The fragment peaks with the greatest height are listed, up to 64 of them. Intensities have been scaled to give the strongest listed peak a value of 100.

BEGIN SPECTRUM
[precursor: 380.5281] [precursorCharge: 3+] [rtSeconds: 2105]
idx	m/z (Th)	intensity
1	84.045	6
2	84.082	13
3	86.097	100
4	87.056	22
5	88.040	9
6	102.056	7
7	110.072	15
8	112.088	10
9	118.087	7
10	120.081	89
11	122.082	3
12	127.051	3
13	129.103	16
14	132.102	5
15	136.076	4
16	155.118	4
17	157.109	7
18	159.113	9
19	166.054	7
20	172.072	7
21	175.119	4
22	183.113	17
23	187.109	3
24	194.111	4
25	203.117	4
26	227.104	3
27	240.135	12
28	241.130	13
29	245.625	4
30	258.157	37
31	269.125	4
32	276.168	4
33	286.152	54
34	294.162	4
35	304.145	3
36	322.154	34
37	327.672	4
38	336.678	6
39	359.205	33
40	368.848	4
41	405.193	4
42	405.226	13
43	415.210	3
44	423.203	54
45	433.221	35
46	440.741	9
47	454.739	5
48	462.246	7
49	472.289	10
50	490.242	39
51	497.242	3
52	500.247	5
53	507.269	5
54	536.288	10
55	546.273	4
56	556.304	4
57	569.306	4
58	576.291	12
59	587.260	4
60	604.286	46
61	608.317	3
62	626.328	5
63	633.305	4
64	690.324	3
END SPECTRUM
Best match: REFGNLTRM[+15.9949]
Chance of being right: 0.99
Elemental formula: C47H78N16O15S
Precursor error: +6.3 ppm
Intensity explained: 75%
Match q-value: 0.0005
From protein: Cytochrome b-c1 complex subunit 8 (UQCRQ, O14949)
Location: 3-11
Protein's organism: Homo sapiens
Neutral mass: 1138.562 Da
Explained peaks: 84.045 is imm. E-H2O; 86.097 is imm. L/I; 87.056 is imm. N; 102.056 is imm. E; 112.088 is imm. R-NH3; 120.081 is imm. F; 166.054 is y1; 172.072 is int GN; 245.625 is b4²⁺; 258.157 is a2; 269.125 is b2-NH3; 286.152 is b2; 304.145 is y2-H2O; 322.154 is y2; 359.205 is y3-CH4SO; 405.193 is y3-H2O; 405.226 is a3; 415.210 is b3-H2O; 423.203 is y3; 433.221 is b3; 462.246 is a4; 472.289 is y4-CH4SO; 490.242 is b4; 536.288 is y4; 576.291 is a5; 587.260 is b5-NH3; 604.286 is b5; 633.305 is y5-NH3; 690.324 is y6-NH3

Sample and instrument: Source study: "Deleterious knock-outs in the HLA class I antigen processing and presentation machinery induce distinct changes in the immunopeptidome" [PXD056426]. Species sampled: Homo sapiens. The sample: strain: HAP1; material: cultured cells; extract: HLA class I immunopeptides (W6/32 immunoprecipitation). No protease was used to prepare these peptides. The fragmentation method was HCD, and the measurements were made on Q Exactive HF.